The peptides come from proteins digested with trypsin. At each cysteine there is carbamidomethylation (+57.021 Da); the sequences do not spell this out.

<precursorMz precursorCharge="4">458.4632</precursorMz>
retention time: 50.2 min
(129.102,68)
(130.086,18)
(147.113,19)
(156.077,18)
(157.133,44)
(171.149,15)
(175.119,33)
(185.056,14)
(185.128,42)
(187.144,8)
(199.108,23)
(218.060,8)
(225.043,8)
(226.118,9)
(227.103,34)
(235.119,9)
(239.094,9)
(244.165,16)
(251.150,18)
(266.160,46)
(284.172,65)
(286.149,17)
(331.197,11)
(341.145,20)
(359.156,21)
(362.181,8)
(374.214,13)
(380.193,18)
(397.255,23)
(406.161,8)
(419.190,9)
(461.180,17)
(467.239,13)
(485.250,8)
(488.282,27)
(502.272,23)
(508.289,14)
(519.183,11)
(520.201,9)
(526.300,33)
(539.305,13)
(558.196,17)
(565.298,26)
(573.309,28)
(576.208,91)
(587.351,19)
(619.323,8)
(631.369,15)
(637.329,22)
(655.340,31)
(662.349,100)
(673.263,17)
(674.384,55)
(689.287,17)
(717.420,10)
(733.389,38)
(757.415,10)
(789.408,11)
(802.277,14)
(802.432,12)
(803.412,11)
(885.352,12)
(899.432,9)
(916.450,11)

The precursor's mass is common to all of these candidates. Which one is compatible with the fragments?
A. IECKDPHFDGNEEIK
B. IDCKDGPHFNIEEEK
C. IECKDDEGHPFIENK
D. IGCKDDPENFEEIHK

IGCKDDPENFEEIHK, labeled D.

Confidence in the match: 99%
Explained peaks:
- y1-H2O, 129.102
- y1-NH3, 130.086
- y1, 147.113
- y2-H2O, 266.160
- y2, 284.172
- y3, 397.255
- y4-H2O, 508.289
- y4, 526.300
- y5-H2O, 637.329
- y5, 655.340
- b6, 689.287
- y7-NH3, 899.432
- y7, 916.450